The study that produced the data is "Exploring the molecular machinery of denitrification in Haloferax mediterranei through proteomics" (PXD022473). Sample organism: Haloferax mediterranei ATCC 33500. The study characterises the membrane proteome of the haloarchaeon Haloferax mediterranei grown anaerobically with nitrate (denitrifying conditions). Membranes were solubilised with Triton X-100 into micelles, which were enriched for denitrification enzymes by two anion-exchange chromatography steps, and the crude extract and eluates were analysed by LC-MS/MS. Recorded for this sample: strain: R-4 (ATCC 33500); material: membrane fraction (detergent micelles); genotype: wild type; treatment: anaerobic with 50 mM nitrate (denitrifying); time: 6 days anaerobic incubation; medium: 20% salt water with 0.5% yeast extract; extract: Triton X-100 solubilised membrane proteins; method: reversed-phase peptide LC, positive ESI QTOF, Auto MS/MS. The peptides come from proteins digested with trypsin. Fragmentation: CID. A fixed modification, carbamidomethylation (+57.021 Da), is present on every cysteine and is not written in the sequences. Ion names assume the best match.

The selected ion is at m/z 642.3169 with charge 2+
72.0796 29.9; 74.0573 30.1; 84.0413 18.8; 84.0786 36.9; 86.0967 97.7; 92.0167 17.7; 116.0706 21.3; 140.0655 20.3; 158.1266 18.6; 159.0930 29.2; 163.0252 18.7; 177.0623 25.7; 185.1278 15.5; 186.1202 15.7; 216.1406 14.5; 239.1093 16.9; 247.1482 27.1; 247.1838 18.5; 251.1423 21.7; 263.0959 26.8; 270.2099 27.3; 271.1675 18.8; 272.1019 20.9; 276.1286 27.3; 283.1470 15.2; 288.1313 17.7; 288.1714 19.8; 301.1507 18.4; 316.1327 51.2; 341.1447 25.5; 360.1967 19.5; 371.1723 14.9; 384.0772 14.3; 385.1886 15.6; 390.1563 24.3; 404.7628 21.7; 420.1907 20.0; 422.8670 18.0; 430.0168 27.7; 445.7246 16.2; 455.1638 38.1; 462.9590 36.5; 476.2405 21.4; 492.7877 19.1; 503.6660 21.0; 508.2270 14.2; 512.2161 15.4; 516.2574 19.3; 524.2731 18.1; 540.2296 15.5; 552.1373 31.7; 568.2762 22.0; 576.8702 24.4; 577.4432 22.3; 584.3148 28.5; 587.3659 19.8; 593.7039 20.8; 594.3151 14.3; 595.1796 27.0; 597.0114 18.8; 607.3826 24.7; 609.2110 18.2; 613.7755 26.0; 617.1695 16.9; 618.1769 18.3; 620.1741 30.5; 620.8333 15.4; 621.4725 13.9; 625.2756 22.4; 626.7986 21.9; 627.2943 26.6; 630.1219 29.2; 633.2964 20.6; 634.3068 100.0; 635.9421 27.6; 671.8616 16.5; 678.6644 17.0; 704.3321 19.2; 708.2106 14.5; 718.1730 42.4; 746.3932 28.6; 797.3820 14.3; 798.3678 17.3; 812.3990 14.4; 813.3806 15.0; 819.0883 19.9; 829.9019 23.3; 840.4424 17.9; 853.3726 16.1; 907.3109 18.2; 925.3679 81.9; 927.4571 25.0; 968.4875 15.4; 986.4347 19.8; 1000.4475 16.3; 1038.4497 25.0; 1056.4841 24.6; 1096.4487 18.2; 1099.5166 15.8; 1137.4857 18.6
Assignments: nothing assigned
Interpretation: none found
Precursor neutral mass: 1282.619 Da